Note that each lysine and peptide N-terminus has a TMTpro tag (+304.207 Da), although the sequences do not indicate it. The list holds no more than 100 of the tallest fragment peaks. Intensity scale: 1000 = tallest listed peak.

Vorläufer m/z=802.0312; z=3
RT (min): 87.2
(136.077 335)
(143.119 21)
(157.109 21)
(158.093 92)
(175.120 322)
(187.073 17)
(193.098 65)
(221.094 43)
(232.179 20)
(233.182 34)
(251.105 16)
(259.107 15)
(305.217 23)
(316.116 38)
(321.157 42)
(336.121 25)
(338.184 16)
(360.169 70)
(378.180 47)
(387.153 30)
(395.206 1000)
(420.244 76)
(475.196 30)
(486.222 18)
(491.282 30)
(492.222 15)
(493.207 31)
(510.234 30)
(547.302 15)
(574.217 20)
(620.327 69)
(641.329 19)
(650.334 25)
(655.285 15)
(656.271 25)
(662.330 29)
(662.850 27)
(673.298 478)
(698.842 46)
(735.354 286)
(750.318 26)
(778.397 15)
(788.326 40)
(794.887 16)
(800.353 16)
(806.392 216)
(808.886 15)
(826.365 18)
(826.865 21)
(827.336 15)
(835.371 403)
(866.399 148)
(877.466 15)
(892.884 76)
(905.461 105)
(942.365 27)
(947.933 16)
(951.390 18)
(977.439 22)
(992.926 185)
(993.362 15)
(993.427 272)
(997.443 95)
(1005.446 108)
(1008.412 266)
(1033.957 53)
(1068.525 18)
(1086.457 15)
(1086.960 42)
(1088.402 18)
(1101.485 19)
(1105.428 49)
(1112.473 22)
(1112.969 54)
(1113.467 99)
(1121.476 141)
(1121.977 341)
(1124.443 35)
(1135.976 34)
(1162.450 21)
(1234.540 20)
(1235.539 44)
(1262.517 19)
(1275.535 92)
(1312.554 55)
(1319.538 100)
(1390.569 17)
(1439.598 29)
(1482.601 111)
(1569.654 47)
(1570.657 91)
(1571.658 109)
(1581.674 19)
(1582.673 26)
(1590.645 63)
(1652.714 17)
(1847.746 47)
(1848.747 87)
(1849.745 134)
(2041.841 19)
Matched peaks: 175.120 y1 +R, 338.184 y2 +Y, 395.206 y3 +G, 510.234 y4 +D, 673.298 y5 +Y, 788.326 y6 +D, 951.390 y7 +Y, 1008.412 y8 +G, 750.318 y12++, 835.371 y14++ +AV, 892.884 y15++ +D, 992.926 y17++ +AE, 420.244 b1 +D, 491.282 b2 +A, 620.327 b3 +E, 735.354 b4 +D, 806.392 b5 +A, 905.461 b6 +V, 1068.525 b7 +Y, 641.329 b9++ +GR, 698.842 b10++ +D, 808.886 b12++ +GY, 866.399 b13++ +D, 947.933 b14++ +Y, 1005.446 b15++ +D, 1033.957 b16++ +G, 157.109 y1-H2O, 158.093 y1-NH3, 321.157 y2-NH3, 378.180 y3-NH3, 492.222 y4-H2O, 493.207 y4-NH3, 655.285 y5-H2O, 656.271 y5-NH3, 1105.428 y9-H2O, 1262.517 y10-NH3, 1319.538 y11-NH3, 1482.601 y12-NH3, 1581.674 y13-NH3, 1652.714 y14-NH3, 826.365 y14-H2O++, 826.865 y14-NH3++, 778.397 a5, 877.466 a6, 187.073 internal DA, 193.098 internal YG-CO, 221.094 internal YG, 316.116 internal AED, 336.121 internal DGY, 387.153 internal AEDA, 136.077 Imm-Y, 305.217 cleaved tag, 993.427 y17++ 13C, 1582.673 y13-NH3 13C
Top hit: DAEDAVYGRDGYDYDGYR
Certainty: firm, 99%
Error: +5.9 ppm
Share of listed intensity explained: 71%
Cleavages seen: 16 of 17
Precursor neutral mass: 2403.072 Da
Residues the ladder does not order: G8-R9

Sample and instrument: Organism of origin: Mus musculus. Sample conditions: run type: fraction series; material: hippocampus; fraction: 13. Digestion of the proteins employed trypsin. Instrument: Orbitrap Exploris 480 (fragmentation by HCD).